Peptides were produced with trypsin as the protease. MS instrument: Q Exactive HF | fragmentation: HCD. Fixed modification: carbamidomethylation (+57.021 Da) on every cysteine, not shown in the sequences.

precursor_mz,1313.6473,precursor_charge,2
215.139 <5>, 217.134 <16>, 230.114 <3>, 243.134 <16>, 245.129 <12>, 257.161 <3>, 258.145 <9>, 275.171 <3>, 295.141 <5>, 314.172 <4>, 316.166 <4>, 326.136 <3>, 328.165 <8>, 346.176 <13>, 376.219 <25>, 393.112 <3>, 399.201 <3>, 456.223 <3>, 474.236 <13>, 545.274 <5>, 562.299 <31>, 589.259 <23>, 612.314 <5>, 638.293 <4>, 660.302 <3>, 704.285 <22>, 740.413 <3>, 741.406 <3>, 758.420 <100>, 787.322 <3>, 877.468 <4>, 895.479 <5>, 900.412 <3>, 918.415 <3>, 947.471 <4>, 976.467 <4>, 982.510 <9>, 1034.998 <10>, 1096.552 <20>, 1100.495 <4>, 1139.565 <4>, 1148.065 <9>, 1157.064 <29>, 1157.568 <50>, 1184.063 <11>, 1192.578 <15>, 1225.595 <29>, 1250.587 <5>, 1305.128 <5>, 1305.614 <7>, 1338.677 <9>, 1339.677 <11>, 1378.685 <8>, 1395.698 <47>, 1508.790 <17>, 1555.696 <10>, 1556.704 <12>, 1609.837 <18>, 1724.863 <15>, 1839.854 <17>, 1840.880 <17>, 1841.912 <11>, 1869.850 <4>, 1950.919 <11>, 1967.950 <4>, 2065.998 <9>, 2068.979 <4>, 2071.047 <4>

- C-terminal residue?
  Residue: lysine (K).

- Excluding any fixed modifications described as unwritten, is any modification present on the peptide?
  Modifications to report: none.

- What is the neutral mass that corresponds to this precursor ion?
  The m/z less the proton mass (1.00728), all multiplied by 2, is 2625.280 Da.

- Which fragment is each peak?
  a2	215.139
PF-CO internal	217.134
TQ internal	230.114
b2	243.134
PF internal	245.129
y2-H2O	257.161
y2-NH3	258.145
y2	275.171
b3	314.172
APF internal	316.166
PFT-H2O internal	328.165
PFT internal	346.176
y3	376.219
PFTQ internal	474.236
y4-NH3	545.274
y4	562.299
PFTQD internal	589.259
PVWTQ internal	612.314
PFTQDD internal	704.285
y6-H2O	740.413
y6	758.420
y7-H2O	877.468
y7	895.479
y8	982.510
y18++	1034.998
y9	1096.552
b10-H2O	1100.495
y20-H2O++	1148.065
y20++	1157.064
y20++ 13C	1157.568
y21-NH3++	1184.063
y21++	1192.578
y10	1225.595
p-NH3++	1305.128
y11	1338.677
y11 13C	1339.677
y12-NH3	1378.685
y12	1395.698
y13	1508.790
y14	1609.837
y15	1724.863
y17-NH3	1950.919
y17	1967.950
y18	2068.979

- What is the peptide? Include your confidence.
  LEAPFTQDDTLGLENSHPVWTQK 99%

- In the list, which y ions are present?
  y2, y3, y4, y6, y7, y8, y9, y10, y11, y12, y13, y14, y15, y17, y18, y20 and y21.

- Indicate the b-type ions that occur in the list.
  b2 and b3.